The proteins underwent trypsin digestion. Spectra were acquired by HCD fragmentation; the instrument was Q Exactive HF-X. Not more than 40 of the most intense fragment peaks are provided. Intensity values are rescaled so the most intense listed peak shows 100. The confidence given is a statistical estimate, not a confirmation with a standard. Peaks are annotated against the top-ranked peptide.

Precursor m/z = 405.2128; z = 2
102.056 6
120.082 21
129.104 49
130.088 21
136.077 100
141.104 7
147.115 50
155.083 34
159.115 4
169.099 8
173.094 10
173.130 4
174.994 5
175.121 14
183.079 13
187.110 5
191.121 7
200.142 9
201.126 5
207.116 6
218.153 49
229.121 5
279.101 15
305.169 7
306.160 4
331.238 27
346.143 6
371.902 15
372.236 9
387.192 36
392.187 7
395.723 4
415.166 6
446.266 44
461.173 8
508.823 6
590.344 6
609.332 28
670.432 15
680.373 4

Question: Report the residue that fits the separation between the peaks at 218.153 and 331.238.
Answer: Gap of 113.085 observed, consistent with residue mass 113.084 for leucine or isoleucine (L/I).

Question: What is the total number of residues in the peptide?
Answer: It contains 7 residues.

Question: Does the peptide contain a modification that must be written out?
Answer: No, nothing to report.

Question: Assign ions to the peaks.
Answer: 147.115 y1 +K, 218.153 y2 +A, 331.238 y3 +L, 446.266 y4 +D, 609.332 y5 +Y, 305.169 y5++, 680.373 y6 +A, 129.104 y1-H2O, 130.088 y1-NH3, 200.142 y2-H2O, 201.126 y2-NH3, 183.079 b2-H2O, 346.143 b3-H2O, 461.173 b4-H2O, 102.056 a1, 173.094 a2, 229.121 int. DL, 279.101 int. YD, 392.187 int. YDL, 136.077 Imm-Y

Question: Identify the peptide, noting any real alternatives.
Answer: EAYDLAK 0.99